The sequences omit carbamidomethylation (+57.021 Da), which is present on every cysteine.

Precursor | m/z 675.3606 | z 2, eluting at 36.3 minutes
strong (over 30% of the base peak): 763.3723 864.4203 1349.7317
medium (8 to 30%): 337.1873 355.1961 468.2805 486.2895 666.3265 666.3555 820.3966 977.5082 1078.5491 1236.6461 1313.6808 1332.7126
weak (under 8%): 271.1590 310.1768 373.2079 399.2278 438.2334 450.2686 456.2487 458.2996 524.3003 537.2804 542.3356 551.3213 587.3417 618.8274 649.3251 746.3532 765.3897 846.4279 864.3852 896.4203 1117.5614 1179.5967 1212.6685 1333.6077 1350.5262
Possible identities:
1) GLTTITPESFAGR, 99%
Modified residues: none
Share of listed intensity explained: 64%
Bonds covered: 7 of 12
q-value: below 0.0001
Protein match: DNA topoisomerase 4 subunit B (parE, O54479)
Residues: 288-300
Taxon: Caulobacter vibrioides
Observed mass: 1348.707 Da
Residues whose order the peaks leave open: G1-L2, S9-R13
Assignments: 537.2804: y5, 666.3265: y6, 763.3723: y7, 864.4203: y8, 977.5082: y9, 1078.5491: y10, 1179.5967: y11, 373.2079: b4, 486.2895: b5, 587.3417: b6, 746.3532: y7-NH3, 355.1961: b4-H2O, 468.2805: b5-H2O, 458.2996: a5, 666.3555: p-H2O++

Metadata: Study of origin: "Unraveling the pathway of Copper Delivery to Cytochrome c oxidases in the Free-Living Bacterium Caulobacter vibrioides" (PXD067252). Sample source (organism): Caulobacter vibrioides NA1000. Sample conditions: strain: NA1000; material: whole cells. The digest was prepared with trypsin. Measurements were performed with timsTOF Pro as the instrument.